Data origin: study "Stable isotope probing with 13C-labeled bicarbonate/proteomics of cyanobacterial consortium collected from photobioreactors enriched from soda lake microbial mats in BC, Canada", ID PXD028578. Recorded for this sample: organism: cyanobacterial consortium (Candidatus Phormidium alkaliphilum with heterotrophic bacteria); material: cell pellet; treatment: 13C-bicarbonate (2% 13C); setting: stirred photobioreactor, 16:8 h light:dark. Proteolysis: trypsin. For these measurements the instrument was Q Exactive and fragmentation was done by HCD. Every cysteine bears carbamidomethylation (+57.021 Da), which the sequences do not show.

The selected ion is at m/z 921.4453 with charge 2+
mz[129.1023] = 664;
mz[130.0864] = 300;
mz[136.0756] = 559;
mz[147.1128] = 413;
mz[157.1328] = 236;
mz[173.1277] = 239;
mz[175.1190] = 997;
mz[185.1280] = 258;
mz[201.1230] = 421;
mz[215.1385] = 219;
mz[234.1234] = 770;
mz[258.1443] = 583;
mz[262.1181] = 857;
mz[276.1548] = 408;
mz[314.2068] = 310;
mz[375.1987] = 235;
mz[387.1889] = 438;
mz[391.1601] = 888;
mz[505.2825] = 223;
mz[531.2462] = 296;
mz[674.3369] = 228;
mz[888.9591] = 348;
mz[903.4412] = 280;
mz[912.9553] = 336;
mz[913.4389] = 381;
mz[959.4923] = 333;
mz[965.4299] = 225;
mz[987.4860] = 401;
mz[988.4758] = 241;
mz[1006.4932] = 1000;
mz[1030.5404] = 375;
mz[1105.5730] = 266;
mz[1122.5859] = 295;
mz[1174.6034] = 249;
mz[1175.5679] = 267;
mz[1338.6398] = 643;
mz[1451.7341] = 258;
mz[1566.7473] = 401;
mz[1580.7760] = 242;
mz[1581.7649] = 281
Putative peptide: NFEITDAIRDYVEEK, probability 0.99
Molecular formula: C81H124N20O29
Matched intensity: 53%
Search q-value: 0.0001
Neutral mass: 1840.876 Da
Stretches of unproven order: N1-F2, I4-D6, A7-D10, V12-E13
Peaks accounted for:
391.1601 b3+
262.1181 b2+
234.1234 a2+
129.1023 y1-H2O+
1338.6398 b11+
258.1443 y2-H2O+
136.0756 immonium Y
387.1889 y3-H2O+
147.1128 y1+
276.1548 y2+
1566.7473 b13+
130.0864 y1-NH3+
1122.5859 y9+
1175.5679 b10+
185.1280 int(AI)
1451.7341 y12+
1580.7760 y13+
157.1328 int(AI-CO)
215.1385 int(IT)